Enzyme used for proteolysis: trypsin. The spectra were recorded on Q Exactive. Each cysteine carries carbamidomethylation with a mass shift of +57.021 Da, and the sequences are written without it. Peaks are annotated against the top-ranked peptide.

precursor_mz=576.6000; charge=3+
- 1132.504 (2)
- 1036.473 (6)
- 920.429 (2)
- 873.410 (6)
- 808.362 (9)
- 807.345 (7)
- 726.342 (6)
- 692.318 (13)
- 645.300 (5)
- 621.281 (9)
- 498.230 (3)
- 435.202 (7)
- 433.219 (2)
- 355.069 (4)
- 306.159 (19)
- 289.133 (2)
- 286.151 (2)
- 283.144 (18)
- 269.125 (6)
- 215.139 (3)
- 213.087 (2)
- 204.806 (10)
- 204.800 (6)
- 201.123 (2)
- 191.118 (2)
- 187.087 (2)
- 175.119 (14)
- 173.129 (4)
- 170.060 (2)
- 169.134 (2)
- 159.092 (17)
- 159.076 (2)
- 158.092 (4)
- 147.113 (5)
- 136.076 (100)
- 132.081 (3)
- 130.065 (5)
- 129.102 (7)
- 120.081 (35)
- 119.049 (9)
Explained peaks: 175.119: y1 +R, 306.159: y2 +M, 435.202: y3 +E, 621.281: y4 +W, 692.318: y5 +A, 807.345: y6 +D, 920.429: y7 +I, 1132.504: y9 +PD, 808.362: b6, 1036.473: b8 +ID, 158.092: y1-NH3, 289.133: y2-NH3, 283.144: a2, 213.087: internal-PD, 286.151: internal-ER, 433.219: internal-FER, 498.230: internal-ERPD, 120.081: immonium F, 136.076: immonium Y, 159.092: immonium W
Peptide call: YFERPDIDAWEMR
Estimated probability: 99%
Mods: none
Formula: C78H110N20O23S
Calculated mass: 1726.7773 Da
Mass error: +0.5 ppm
Explained intensity: 75%
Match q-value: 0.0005
Cleavage: one end was not made by the enzyme